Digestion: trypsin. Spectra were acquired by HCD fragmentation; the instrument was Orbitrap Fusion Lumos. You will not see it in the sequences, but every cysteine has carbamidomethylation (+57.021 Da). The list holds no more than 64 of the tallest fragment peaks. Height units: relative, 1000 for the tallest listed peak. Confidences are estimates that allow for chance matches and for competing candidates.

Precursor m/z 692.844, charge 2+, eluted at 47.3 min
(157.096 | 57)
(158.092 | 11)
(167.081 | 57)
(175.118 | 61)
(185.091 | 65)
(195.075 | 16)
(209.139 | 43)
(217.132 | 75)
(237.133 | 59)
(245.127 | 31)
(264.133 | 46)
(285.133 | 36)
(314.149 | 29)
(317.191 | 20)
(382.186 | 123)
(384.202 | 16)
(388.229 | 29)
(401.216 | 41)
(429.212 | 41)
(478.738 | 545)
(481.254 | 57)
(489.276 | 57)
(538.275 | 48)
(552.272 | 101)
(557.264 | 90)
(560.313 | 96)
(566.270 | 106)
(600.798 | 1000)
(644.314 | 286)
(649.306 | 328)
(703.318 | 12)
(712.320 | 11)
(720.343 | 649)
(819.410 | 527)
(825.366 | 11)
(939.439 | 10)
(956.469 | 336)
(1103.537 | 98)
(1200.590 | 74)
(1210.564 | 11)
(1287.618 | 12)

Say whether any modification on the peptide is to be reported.
No, none to report.

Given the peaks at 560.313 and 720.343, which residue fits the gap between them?
A residue mass of 160.031, that of cysteine (C) with carbamidomethylation, matches the observed gap of 160.030.

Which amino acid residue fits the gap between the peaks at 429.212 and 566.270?
The interval measures 137.058 and matches histidine (H), residue mass 137.059.

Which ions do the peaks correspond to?
175.118: y1 +R
317.191: y3 +AA
388.229: y4 +A
489.276: y5 +T
560.313: y6 +A
720.343: y7 +C
819.410: y8 +V
956.469: y9 +H
478.738: y9^2
1103.537: y10 +F
552.272: y10^2
1200.590: y11 +P
600.798: y11^2
1287.618: y12 +S
644.314: y12^2
185.091: b2 +PS
429.212: b4 +PF
566.270: b5 +H
825.366: b7 +VC
1210.564: b12
158.092: y1-NH3
703.318: y7-NH3
939.439: y9-NH3
167.081: b2-H2O
264.133: b3-H2O
157.096: a2
401.216: a4
538.275: a5
209.139: int. HV-CO
217.132: int. PF-CO
237.133: int. HV
245.127: int. PF
285.133: int. FH
382.186: int. PFH
384.202: int. FHV
481.254: int. PFHV
712.320: int. PFHVCA

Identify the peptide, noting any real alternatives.
PSPFHVCATAAAR - secure

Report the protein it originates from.
Probable M18 family aminopeptidase 2 (apeB, I7FLC6), residues 16 to 28.

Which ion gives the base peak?
The annotation at m/z 600.798 is y11^2, which stands for the last 11 residues (PFHVCATAAAR), charge 2+.

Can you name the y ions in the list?
y1, y3, y4, y5, y6, y7, y8, y9, y10, y11 and y12.